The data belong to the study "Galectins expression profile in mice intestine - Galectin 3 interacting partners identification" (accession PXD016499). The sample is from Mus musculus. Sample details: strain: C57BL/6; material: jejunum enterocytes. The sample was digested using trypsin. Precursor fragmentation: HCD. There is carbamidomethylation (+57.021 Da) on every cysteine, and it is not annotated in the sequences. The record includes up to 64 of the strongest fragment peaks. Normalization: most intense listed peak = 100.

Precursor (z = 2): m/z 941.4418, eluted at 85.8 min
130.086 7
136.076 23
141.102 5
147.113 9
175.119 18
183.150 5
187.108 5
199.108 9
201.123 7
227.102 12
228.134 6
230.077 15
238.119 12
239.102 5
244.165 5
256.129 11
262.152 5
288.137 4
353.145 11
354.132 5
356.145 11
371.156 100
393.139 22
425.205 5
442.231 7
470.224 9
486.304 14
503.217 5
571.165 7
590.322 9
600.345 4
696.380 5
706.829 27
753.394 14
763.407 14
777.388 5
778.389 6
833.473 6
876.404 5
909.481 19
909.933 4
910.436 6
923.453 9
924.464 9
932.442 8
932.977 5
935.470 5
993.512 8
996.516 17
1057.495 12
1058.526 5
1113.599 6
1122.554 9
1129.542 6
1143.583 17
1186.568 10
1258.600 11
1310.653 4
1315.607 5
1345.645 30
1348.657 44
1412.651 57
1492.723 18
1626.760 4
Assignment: (+42.01)-VNDVPEEFM(+15.99)YNPLTR (70%)
What each peak is: [(136.076, "imm. Y"), (175.119, "y(1)+"), (199.108, "int. PE-CO"), (227.102, "int. PE"), (228.134, "a(2)+"), (230.077, "int. ND"), (238.119, "b(2)-H2O+"), (239.102, "b(2)-NH3+"), (256.129, "b(2)+"), (353.145, "b(3)-H2O+"), (354.132, "b(3)-NH3+"), (356.145, "int. PEE"), (371.156, "b(3)+"), (442.231, "a(4)+"), (470.224, "b(4)+"), (486.304, "y(4)+"), (503.217, "int. PEEF"), (600.345, "y(5)+"), (706.829, "y(11)++"), (763.407, "y(6)+"), (910.436, "y(7)+"), (932.442, "prec-H2O++"), (993.512, "y(8)-CH4SO+"), (1122.554, "y(9)-CH4SO+"), (1315.607, "y(10)+"), (1348.657, "y(11)-CH4SO+"), (1412.651, "y(11)+"), (1626.760, "y(13)+")]